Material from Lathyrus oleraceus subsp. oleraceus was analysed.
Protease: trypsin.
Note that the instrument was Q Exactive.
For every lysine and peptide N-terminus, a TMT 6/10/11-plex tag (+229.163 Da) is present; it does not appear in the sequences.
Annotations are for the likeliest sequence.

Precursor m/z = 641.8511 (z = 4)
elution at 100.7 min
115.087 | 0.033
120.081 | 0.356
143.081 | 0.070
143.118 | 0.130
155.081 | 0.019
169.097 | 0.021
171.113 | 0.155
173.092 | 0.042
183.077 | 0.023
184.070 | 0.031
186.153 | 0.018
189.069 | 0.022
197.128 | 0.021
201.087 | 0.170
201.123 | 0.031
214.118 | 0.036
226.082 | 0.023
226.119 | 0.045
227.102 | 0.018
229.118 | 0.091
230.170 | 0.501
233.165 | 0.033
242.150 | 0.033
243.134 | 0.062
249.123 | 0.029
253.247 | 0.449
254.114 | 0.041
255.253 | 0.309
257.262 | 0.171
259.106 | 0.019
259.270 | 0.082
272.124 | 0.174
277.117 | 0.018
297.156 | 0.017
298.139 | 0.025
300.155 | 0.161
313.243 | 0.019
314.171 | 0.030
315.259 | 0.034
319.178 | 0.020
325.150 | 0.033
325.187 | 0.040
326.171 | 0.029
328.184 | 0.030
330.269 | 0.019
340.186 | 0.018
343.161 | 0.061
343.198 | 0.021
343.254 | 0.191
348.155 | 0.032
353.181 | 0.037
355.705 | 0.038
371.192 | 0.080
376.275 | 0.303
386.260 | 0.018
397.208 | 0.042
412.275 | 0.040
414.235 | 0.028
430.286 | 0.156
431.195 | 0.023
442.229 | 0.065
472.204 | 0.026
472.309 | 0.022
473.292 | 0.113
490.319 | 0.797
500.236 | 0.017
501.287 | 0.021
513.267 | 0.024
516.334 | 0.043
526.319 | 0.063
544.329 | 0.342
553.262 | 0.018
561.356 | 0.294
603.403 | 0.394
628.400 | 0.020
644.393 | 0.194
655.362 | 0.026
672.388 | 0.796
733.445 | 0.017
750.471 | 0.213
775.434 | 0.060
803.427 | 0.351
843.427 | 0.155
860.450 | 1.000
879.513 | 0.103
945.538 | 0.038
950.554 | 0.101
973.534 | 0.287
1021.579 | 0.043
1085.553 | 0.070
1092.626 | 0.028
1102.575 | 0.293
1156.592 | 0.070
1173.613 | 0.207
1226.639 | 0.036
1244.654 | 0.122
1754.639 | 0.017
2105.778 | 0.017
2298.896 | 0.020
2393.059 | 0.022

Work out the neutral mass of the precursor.
Mass (neutral) 2563.375 Da, computed as (m/z − 1.00728) × 4.

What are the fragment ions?
y1	376.275
y2	490.319
y3	603.403
y4	750.471
y5	879.513
y6	950.554
y7	1021.579
y8	1092.626
b1	343.254
b2	430.286
b3	544.329
b4	672.388
b5	803.427
b6	860.450
b7	973.534
b8	1102.575
b9	1173.613
b10	1244.654
y2-H2O	472.309
y2-NH3	473.292
y4-NH3	733.445
b2-H2O	412.275
b3-H2O	526.319
b4-NH3	655.362
b6-NH3	843.427
b8-NH3	1085.553
b9-NH3	1156.592
b10-H2O	1226.639
a1	315.259
a3	516.334
a4	644.393
a5	775.434
a7	945.538
internal-AA-CO	115.087
internal-AA	143.081
internal-GL-CO	143.118
internal-GL	171.113
internal-EA-CO	173.092
internal-EA-H2O	183.077
internal-MG	189.069
internal-EA	201.087
internal-VE-CO	201.123
internal-AAA	214.118
internal-VE	229.118
internal-AAV	242.150
internal-LE	243.134
internal-EF-CO	249.123
internal-EAA-H2O	254.114
internal-EF-H2O	259.106
internal-EAA	272.124
internal-EF	277.117
internal-GLE	300.155
internal-LEA	314.171
internal-EAAA	343.161
internal-AEF	348.155
internal-GLEA	371.192
internal-MGLE	431.195
immonium F	120.081
cleaved tag	230.170

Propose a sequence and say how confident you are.
LSNQMGLEAAVEAAAEFLNK
P(correct): 99%
Next best: none found

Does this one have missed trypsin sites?
Count: 0.

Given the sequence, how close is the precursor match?
From the calculated m/z, 641.8503, an error of +1.2 ppm follows.

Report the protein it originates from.
Pyruvate decarboxylase 2 (PDC2, P51851, Pisum sativum), residues 31 to 50; it is shared, with other genes numbering 2.